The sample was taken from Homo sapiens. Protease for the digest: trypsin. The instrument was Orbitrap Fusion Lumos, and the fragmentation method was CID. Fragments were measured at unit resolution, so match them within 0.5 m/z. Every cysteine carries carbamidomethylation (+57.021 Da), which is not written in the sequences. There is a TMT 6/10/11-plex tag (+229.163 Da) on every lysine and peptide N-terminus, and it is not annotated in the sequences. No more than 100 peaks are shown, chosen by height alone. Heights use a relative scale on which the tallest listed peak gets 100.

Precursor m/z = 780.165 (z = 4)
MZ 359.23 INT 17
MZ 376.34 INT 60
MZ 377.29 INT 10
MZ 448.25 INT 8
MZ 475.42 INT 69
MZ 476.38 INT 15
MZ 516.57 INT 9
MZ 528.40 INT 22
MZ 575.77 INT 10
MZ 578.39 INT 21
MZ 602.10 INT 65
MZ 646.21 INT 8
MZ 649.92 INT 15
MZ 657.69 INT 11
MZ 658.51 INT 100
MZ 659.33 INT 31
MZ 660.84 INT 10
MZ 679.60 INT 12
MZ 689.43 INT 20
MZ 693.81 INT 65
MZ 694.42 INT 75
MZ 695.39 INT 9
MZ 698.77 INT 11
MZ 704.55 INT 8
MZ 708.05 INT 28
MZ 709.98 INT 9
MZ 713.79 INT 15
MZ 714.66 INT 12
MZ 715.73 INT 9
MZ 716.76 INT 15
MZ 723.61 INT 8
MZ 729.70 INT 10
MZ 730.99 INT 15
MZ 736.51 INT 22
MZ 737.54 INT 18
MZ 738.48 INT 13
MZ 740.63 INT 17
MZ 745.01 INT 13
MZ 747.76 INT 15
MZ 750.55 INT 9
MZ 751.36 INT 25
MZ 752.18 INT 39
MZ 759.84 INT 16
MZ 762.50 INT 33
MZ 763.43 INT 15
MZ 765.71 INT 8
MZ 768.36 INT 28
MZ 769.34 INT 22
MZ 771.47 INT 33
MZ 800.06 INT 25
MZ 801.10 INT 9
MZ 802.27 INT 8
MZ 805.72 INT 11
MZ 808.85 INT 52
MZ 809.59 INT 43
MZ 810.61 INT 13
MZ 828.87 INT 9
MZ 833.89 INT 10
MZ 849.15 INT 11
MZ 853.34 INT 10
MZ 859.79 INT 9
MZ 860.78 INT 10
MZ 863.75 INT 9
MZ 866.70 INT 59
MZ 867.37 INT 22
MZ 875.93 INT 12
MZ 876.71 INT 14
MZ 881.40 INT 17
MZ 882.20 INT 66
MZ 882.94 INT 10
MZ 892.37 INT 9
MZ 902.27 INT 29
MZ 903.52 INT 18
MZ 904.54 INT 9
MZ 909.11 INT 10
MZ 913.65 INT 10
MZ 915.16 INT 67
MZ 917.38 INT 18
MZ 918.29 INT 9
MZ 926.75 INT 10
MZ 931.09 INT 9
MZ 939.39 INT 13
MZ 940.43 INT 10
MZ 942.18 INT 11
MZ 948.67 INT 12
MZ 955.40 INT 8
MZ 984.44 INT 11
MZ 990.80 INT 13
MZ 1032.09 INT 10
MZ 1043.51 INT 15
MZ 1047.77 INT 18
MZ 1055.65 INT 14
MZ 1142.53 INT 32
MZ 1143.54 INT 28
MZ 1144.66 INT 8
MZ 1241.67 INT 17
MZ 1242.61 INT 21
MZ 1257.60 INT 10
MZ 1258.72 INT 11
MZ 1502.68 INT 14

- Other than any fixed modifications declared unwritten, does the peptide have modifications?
  Negative.

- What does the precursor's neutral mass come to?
  With 1.00728 as the proton mass, (m/z − 1.00728) × 4 = 3116.631 Da.

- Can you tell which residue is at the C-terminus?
  Lysine, written K.

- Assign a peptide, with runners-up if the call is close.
  EPPPEFEFIADPPSISAFDLDVVK 0.99

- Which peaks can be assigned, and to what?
  359.23 is b1, 376.34 is y1, 377.29 is y1 isotope, 475.42 is y2, 476.38 is y2 isotope, 658.51 is b9++, 689.43 is y4, 800.06 is b12++ or y13-H2O++, 808.85 is y13++, 866.70 is y14++, 902.27 is y15++, 917.38 is y6, 918.29 is y6 isotope, 948.67 is b15++, 1032.09 is y17++, 1055.65 is b7

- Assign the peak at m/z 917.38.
  m/z 917.38: y6, the last 6 residues (DLDVVK), charge 1+.

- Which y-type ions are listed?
  y1, y2, y4, y6, y13, y14, y15 and y17.

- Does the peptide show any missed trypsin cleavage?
  Missed sites: 0.